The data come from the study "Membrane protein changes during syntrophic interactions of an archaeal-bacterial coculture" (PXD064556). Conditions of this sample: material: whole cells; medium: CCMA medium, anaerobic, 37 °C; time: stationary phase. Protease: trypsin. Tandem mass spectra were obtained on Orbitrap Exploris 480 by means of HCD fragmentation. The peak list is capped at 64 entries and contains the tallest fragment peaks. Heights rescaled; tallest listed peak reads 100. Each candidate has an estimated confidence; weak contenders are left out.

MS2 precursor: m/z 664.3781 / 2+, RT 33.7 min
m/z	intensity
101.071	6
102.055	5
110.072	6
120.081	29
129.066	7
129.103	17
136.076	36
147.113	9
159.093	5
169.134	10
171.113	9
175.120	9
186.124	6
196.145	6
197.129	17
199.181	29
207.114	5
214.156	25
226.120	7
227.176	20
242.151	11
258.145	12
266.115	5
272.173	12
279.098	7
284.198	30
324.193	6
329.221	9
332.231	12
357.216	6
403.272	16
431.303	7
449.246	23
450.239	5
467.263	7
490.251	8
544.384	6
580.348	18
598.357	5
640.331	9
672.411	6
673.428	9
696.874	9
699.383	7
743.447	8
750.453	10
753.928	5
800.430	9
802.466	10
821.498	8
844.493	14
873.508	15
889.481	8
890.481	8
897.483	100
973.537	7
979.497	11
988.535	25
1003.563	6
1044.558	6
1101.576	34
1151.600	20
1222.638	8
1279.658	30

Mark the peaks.
- 102.055: imm E
- 120.081: imm F
- 175.120: y1+
- 199.181: a2+
- 227.176: b2+
- 272.173: y2+
- 284.198: b3+
- 449.246: y8++
- 699.383: y6+
- 800.430: y7+
- 897.483: y8+
- 1044.558: y9+
- 1101.576: y10+

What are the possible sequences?
LLGFPTANIEPR
Est. probability: 99%
Alternatives: n/a

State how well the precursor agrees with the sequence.
Calculated m/z 664.3721 implies an error of +9.1 ppm.

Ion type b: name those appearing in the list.
b2 and b3.